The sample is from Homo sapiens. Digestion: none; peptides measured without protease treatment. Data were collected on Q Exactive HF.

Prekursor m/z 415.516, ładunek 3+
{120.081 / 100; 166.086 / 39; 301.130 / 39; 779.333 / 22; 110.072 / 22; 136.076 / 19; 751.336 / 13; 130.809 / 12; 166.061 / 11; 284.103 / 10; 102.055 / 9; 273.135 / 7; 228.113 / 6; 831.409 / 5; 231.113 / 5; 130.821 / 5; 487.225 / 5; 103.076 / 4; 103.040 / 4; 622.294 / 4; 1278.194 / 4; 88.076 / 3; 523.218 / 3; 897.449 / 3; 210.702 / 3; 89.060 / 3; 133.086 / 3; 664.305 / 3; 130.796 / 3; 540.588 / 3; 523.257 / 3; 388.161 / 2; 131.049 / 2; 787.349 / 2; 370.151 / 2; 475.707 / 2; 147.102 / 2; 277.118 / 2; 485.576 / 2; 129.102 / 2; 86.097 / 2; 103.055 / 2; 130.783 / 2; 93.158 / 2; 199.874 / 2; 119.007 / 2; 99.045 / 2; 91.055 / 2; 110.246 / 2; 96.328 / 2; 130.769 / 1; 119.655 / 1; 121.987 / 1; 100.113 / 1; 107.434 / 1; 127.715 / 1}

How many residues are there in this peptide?
9 residues.

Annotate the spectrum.
102.06 E immonium
110.07 H immonium
120.08 F immonium
136.08 Y immonium
166.09 y1
273.14 a2
277.12 y2-H2O
301.13 b2
370.15 b3-H2O
388.16 b3
475.71 b7^2
487.23 int(SQDR)
787.35 b6

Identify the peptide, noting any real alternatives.
YHSQDRYEF - 99%

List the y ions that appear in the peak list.
y1.

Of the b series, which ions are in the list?
b2, b3, b6 and b7.

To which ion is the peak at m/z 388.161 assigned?
That peak, m/z 388.161, is b3: the first 3 residues (YHS), charge 1+.

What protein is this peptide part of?
DNA-binding protein Ikaros (IKZF1, Q13422), residues 497 to 505; number of other genes with the same peptide: 1.